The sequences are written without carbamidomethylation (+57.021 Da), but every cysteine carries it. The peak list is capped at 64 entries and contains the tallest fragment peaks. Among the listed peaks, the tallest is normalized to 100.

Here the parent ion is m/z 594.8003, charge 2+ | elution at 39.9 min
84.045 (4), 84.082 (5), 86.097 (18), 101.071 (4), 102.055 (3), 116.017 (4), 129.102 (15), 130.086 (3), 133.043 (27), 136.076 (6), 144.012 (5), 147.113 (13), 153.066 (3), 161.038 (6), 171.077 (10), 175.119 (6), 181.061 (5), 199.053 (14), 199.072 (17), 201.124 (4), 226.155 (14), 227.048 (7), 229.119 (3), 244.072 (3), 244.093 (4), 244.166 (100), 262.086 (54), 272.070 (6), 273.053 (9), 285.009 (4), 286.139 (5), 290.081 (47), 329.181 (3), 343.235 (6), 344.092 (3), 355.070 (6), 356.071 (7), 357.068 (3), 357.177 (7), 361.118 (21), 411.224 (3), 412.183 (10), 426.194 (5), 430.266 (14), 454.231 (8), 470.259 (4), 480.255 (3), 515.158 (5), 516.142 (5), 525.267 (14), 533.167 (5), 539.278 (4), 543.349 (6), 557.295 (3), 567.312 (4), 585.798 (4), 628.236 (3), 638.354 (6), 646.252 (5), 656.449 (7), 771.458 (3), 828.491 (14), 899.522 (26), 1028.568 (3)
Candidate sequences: {"CEAGDLISVPK": "secure, 99%"}
PTMs: only the fixed ones; Elemental formula: C50H85N13O18S; Matched intensity: 69%; Cleavages seen: 10 of 10; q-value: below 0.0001; Protein: Acireductone dioxygenase (mtnD, Q0RQV5); Residues: 132-142
Interpreted peaks: imm. E-H2O = 84.045, imm. K-NH3 = 84.082, imm. L/I = 86.097, imm. E = 102.055, y1-H2O = 129.102, y1-NH3 = 130.086, a1 = 133.043, y1 = 147.113, internal IS = 201.124, y2-H2O = 226.155, internal DL = 229.119, internal AGD = 244.093, y2 = 244.166, a2 = 262.086, b2-H2O = 272.070, internal GDL = 286.139, b2 = 290.081, y3 = 343.235, internal AGDL = 357.177, b3 = 361.118, y4 = 430.266, b5-H2O = 515.158, b5 = 533.167, y5 = 543.349, precursor-H2O++ = 585.798, b6-H2O = 628.236, b6 = 646.252, y7 = 771.458, y8 = 828.491, y9 = 899.522, y10 = 1028.568

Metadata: Sample origin: Frankia alni ACN14a. Sample conditions: strain: ACN14a. The sample was digested using trypsin. These spectra were measured on Q Exactive.